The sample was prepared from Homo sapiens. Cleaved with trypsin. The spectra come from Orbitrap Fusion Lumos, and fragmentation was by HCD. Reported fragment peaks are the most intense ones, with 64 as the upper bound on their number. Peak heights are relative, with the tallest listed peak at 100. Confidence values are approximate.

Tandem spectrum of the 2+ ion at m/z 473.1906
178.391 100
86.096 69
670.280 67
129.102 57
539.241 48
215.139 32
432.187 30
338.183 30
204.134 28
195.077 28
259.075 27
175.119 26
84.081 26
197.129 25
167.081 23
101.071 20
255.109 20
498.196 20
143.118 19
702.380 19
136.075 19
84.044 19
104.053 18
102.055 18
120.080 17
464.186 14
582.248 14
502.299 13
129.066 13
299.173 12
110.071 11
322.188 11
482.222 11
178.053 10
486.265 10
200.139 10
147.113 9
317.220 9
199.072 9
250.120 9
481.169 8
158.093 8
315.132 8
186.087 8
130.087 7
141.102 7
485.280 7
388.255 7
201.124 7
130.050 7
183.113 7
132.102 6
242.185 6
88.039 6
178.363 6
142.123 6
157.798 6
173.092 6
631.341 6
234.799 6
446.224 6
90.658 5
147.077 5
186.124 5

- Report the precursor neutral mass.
  944.367 Da. Working: subtract the proton mass 1.00728 from the m/z, then multiply by 2.

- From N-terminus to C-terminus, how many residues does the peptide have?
  Residues: 7.

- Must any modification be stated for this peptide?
  Yes, as follows: oxidation on M2 and carbamidomethylation on C5.

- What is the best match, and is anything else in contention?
  - QM[Oxidation]MGC[Carbamidomethyl]FR - 99%

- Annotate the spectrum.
  84.04 -> imm Q-NH3 | 101.07 -> a1 | 104.05 -> imm M | 120.08 -> imm F | 158.09 -> y1-NH3 | 175.12 -> y1 | 259.08 -> b2-NH3 | 322.19 -> y2 | 464.19 -> parent-H2O²⁺ | 482.22 -> y3 | 539.24 -> y4 | 670.28 -> y5

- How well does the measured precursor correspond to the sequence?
  0.0 ppm, based on a calculated m/z of 473.1906.